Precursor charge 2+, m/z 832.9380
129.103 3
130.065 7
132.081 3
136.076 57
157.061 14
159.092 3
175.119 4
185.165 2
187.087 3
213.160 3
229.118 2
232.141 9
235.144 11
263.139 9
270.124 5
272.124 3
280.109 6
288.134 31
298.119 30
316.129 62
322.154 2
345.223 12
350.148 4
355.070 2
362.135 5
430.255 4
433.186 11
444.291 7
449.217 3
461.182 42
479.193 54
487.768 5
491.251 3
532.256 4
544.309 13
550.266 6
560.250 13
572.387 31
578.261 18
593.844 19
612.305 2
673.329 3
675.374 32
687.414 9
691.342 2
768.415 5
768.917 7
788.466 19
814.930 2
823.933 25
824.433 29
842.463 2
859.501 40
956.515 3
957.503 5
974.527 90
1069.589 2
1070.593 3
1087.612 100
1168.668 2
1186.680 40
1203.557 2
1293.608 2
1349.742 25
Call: EWYVIDATDKVLGR [confident]
Molecular formula: C76H117N19O23
Theoretical neutral mass: 1663.8570 Da
Mass error: +2.7 ppm
Backbone bonds with an ion: 13 of 13
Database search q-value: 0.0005
From protein: Large ribosomal subunit protein uL13 (rplM, Q2SZ69)
Protein's organism: Burkholderia thailandensis
Precursor neutral mass: 1663.861 Da
Residues the ladder does not order: none
Fragment assignments: immonium Y = 136.076, immonium W = 159.092, y1+ = 175.119, VI-CO internal = 185.165, VI internal = 213.160, ID internal = 229.118, y2+ = 232.141, YV-CO internal = 235.144, YV internal = 263.139, a2+ = 288.134, b2-H2O+ = 298.119, b2+ = 316.129, WY-CO internal = 322.154, y3+ = 345.223, WY internal = 350.148, y8++ = 430.255, y4+ = 444.291, WYV internal = 449.217, b3-H2O+ = 461.182, b3+ = 479.193, y9++ = 487.768, YVID internal = 491.251, y10++ = 544.309, a4+ = 550.266, b4-H2O+ = 560.250, y5+ = 572.387, b4+ = 578.261, y11++ = 593.844, b5-H2O+ = 673.329, y12++ = 675.374, y6+ = 687.414, b5+ = 691.342, y13++ = 768.415, y13++ iso1 = 768.917, y7+ = 788.466, prec-H2O++ = 823.933, prec-H2O++ iso1 = 824.433, y8+ = 859.501, y9-H2O+ = 956.515, y9-NH3+ = 957.503, y9+ = 974.527, y10-NH3+ = 1070.593, y10+ = 1087.612, y11-H2O+ = 1168.668, y11+ = 1186.680, y12+ = 1349.742

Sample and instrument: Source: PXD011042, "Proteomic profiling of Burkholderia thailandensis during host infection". Organisms in this study: Homo sapiens and Burkholderia thailandensis. The sample: extract: total lysate (input); fraction: gel band 9. Protease used: trypsin. Spectra were acquired on Q Exactive.